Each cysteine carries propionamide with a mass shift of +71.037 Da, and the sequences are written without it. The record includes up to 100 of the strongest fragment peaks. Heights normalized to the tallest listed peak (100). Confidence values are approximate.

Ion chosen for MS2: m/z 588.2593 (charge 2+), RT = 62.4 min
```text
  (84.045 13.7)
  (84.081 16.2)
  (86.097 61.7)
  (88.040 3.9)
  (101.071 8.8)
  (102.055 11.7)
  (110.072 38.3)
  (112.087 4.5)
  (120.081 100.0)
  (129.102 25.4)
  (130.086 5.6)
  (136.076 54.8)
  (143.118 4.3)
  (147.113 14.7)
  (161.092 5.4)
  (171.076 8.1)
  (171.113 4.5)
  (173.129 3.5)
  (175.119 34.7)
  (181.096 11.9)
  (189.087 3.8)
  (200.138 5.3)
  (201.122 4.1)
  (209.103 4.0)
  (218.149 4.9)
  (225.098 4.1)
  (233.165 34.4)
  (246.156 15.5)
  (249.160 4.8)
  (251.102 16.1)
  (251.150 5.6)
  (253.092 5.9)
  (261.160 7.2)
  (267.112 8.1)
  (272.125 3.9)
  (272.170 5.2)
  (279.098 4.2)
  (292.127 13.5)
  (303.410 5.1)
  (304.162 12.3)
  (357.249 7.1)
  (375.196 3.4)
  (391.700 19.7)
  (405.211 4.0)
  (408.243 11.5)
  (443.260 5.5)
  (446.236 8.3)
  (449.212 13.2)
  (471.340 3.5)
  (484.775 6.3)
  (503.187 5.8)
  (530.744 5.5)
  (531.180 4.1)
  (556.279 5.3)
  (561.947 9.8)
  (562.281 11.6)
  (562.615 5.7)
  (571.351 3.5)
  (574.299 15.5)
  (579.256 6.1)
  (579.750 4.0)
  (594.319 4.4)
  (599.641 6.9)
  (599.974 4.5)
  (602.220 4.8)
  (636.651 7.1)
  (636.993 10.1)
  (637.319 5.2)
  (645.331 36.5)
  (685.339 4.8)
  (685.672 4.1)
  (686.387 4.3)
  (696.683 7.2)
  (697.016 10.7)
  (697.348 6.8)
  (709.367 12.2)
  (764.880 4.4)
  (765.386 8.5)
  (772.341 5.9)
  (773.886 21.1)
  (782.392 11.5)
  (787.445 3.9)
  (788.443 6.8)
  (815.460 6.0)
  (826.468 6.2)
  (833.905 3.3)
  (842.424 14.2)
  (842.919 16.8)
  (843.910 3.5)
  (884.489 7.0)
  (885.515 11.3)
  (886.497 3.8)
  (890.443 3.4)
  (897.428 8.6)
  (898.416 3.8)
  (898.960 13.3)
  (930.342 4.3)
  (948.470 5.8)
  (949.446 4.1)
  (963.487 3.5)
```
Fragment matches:
136.076  imm Y
110.072  imm H
645.331  y6
175.119  y1
391.700  y7(2+)
251.102  a2
574.299  y5
246.156  y2
84.045  imm E-18
449.212  y8(2+)
102.055  imm E
782.392  y7
101.071  imm Q
897.428  y8
446.236  y4
579.256  p-18(2+)
503.187  a4
530.744  y9(2+)
556.279  y5-18
602.220  b5
112.087  imm R-17
279.098  b2
531.180  b4
579.750  p-17(2+)
88.040  a1
272.125  internal AEA
375.196  y3
Top hit: DYDHAQAEAR
Est. probability: 99%
Matched intensity: 34%; Bond coverage: 9 of 9; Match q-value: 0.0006; Peptide ends: one end was not made by the enzyme; Residues the ladder does not order: none

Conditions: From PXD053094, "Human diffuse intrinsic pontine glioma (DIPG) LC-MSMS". In terms of species, the sample is from Homo sapiens. Sample details: material: anti-Flag immunoprecipitate from whole-cell lysate; extract: Flag affinity pull-down, SDS-PAGE gel bands. Enzyme: trypsin. Mass spectrometer: Q Exactive HF. Fragmentation method: HCD.